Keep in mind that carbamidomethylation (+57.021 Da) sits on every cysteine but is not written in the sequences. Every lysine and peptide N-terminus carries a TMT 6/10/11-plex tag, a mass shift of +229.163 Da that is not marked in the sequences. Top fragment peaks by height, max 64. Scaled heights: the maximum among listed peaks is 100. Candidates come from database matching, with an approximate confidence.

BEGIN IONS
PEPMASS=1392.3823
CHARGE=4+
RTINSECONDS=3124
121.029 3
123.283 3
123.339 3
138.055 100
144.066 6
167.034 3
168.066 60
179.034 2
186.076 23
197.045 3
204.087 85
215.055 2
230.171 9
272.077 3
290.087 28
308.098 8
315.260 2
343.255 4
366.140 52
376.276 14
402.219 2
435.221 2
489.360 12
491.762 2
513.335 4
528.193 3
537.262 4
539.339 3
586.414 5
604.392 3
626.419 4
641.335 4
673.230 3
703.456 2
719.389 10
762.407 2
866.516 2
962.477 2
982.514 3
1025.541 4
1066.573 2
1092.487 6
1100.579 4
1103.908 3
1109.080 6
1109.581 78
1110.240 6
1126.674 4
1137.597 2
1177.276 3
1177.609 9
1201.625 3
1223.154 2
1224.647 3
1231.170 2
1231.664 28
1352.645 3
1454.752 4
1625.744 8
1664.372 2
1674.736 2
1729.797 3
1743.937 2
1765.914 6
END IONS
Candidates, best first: unknown

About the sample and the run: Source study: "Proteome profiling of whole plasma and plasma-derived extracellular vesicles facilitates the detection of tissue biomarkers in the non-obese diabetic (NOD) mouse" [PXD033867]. Sample from Mus musculus. Plasma depleted of albumin, transferrin and IgG, TMT 10-plex labelled, peptides fractionated by HiRIEF (IPG 3-10), then LC-MS/MS on Q Exactive HF. The sample: strain: NOD; fraction: HiRIEF fraction 02. The digestion used trypsin. Instrument: Q Exactive HF; fragmentation: HCD.